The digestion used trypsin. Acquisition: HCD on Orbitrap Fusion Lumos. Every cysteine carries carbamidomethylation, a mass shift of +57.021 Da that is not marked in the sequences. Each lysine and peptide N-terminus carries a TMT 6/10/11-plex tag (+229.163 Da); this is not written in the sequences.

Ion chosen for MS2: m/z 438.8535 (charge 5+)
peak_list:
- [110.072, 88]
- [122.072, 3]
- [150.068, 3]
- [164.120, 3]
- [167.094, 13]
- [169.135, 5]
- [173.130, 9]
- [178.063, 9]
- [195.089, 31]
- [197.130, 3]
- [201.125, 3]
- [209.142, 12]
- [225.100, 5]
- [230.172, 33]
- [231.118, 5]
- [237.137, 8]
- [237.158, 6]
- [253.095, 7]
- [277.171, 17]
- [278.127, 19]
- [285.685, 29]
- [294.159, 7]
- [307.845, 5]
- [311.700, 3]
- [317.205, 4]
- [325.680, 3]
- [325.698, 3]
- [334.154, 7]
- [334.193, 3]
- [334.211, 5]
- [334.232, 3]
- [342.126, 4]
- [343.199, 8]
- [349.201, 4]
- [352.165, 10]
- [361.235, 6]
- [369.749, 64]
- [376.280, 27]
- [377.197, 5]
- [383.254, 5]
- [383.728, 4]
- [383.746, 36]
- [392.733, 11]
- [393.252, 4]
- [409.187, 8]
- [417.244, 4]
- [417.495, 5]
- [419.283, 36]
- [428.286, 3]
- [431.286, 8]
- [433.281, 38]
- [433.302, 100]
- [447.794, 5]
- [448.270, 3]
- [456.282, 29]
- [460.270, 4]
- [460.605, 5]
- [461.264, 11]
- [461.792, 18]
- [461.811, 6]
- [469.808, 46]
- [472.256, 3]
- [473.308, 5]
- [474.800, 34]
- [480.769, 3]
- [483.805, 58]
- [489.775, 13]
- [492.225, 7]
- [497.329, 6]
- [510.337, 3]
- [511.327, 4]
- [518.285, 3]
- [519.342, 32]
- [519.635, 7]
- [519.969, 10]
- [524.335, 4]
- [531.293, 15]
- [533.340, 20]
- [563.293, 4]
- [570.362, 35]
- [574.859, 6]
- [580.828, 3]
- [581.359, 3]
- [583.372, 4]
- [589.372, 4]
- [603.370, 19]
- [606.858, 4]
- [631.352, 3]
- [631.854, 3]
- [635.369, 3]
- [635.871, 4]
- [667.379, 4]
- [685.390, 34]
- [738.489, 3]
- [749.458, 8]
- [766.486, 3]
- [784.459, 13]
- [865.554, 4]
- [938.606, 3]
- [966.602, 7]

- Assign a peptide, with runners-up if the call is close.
  SRPPVVTVM[Oxidation]GHVDHGK, confident

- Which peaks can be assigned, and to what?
  376.280	y(1)
433.302	y(2)
685.390	y(4)
343.199	y(4)++
784.459	y(5)
392.733	y(5)++
461.264	y(6)++
307.845	y(6)+++
489.775	y(7)++
563.293	y(8)++
317.205	b(1)
473.308	b(2)
237.158	b(2)++
570.362	b(3)
285.685	b(3)++
334.211	b(4)++
766.486	b(5)
383.746	b(5)++
865.554	b(6)
433.281	b(6)++
966.602	b(7)
483.805	b(7)++
533.340	b(8)++
606.858	b(9)++
635.369	b(10)++
667.379	y(4)-H2O
334.193	y(4)-H2O++
383.728	y(5)-H2O++
480.769	y(7)-H2O++
531.293	y(8)-CH4SO++
456.282	b(2)-NH3
277.171	b(3)-NH3++
325.698	b(4)-NH3++
749.458	b(5)-NH3
474.800	b(7)-H2O++
524.335	b(8)-H2O++
738.489	a(5)
938.606	a(7)
167.094	internal GH-CO
169.135	internal PV-CO
173.130	internal VT-CO
195.089	internal GH
197.130	internal PV
201.125	internal VT
209.142	internal HV-CO
225.100	internal DH-CO
237.137	internal HV
253.095	internal DH
294.159	internal GHV
342.126	internal M[Oxidation]GH
352.165	internal HVD
393.252	internal PPVV
409.187	internal GHVD
110.072	imm(H)
230.172	cleaved tag
635.871	b(10)++ M+1

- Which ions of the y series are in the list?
  y1, y2, y4, y5, y6, y7 and y8.

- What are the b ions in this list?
  b1, b2, b3, b4, b5, b6, b7, b8, b9 and b10.

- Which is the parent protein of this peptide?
  Translation initiation factor IF-2 (infB, Q24UI6), residues 471 to 486.

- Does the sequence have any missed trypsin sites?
  None.